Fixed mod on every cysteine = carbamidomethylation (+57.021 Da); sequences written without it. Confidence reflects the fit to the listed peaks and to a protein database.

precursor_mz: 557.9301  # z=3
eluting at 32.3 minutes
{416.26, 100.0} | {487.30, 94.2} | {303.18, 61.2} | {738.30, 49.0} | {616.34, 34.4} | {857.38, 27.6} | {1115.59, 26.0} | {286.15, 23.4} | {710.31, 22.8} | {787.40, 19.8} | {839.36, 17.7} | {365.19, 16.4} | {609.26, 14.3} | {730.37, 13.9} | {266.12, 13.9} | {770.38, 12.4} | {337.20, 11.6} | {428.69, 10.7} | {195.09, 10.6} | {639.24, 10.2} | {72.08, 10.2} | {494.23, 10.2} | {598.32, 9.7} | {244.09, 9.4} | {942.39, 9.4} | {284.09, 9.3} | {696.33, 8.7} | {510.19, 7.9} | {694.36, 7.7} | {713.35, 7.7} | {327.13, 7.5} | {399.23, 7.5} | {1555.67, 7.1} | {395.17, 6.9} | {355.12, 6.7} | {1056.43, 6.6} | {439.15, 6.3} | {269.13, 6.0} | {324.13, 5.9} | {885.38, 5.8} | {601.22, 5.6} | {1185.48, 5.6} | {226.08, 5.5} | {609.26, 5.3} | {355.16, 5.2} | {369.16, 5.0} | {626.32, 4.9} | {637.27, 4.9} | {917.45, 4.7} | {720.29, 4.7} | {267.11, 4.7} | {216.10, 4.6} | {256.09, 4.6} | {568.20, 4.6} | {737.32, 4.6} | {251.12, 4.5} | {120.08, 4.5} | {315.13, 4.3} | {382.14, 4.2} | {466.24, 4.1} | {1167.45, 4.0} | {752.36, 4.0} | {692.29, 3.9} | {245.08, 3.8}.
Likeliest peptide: VAGHQ[Deamidated]DEFGNEALQR (confidence 98%)
Modified residues: deamidation on Q5
Formula: C70H106N22O26
Calculated monoisotopic mass: 1670.7649 Da
Error: +2.2 ppm
Explained intensity: 78%
Cleavages seen: 10 of 14
From protein: Hemoglobin subunit alpha-D (HBA1, A0A1V0ENL2)
Protein's organism: Anser cygnoides
Measured neutral mass: 1670.768 Da
Order not shown by the fragments: V1-H4, Q14-R15
Peak annotations: 72.08 is imm V, 120.08 is imm F, 195.09 is internal-GH, 216.10 is internal-NE-CO, 226.08 is internal-NE-H2O, 244.09 is internal-NE, 245.08 is internal-Q[Deamidated]D, 266.12 is internal-AGH, 267.11 is internal-HQ[Deamidated], 286.15 is y2-NH3, 303.18 is y2, 315.13 is internal-NEA, 324.13 is internal-GHQ[Deamidated], 337.20 is a4, 365.19 is b4, 395.17 is internal-AGHQ[Deamidated], 399.23 is y3-NH3, 416.26 is y3, 439.15 is internal-GHQ[Deamidated]D, 466.24 is a5, 487.30 is y4, 494.23 is b5, 598.32 is y5-H2O, 609.26 is b6, 616.34 is y5, 710.31 is a7, 713.35 is y6-NH3, 720.29 is b7-H2O, 730.37 is y6, 738.30 is b7, 770.38 is y7-NH3, 787.40 is y7, 857.38 is a8, 885.38 is b8, 917.45 is y8-NH3, 942.39 is b9, 1056.43 is b10, 1167.45 is b11-H2O, 1185.48 is b11, 1555.67 is y14-NH3

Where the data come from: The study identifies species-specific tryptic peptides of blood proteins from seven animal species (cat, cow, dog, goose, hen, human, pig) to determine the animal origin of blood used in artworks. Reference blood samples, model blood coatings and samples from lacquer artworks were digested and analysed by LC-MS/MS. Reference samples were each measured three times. Conditions of this sample: extract: tryptic peptide digest. Protease used: trypsin. The measurements were made on timsTOF HT.